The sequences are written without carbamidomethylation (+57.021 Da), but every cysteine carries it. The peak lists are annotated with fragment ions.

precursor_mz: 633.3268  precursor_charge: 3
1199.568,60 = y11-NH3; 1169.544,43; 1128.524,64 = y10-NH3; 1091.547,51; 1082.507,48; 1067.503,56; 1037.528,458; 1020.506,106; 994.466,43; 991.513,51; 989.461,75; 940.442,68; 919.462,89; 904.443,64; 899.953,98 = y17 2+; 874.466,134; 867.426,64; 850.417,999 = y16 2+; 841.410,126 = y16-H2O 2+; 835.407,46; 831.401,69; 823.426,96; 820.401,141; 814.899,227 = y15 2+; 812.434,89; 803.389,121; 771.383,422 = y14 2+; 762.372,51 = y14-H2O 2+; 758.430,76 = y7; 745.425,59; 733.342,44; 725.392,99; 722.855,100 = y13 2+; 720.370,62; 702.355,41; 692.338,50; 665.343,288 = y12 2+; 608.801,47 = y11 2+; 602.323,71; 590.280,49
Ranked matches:
#1 VVASPDLAEEEGVSPSRR | 90%
Mods: none
Monoisotopic mass: 1896.9541 Da
Precursor mass error: +2.3 ppm
Matched intensity: 52%
Cleavages seen: 8 of 17
Residues the ladder does not order: A8-E11, G12-R18

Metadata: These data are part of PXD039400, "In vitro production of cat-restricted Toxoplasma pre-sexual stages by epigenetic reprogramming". Species in the dataset: Homo sapiens and Toxoplasma gondii RH. The sample: strain: RH AP2XII-1 mAID / AP2XI-2 mAID; material: infected human foreskin fibroblast cells; genotype: AP2XII-1 and AP2XI-2 conditional double knockdown (auxin-inducible degron); treatment: indole-3-acetic acid (AP2 depletion); time: 48 h; medium: DMEM with 10% fetal bovine serum. Digest: trypsin. Data were collected on Q Exactive HF.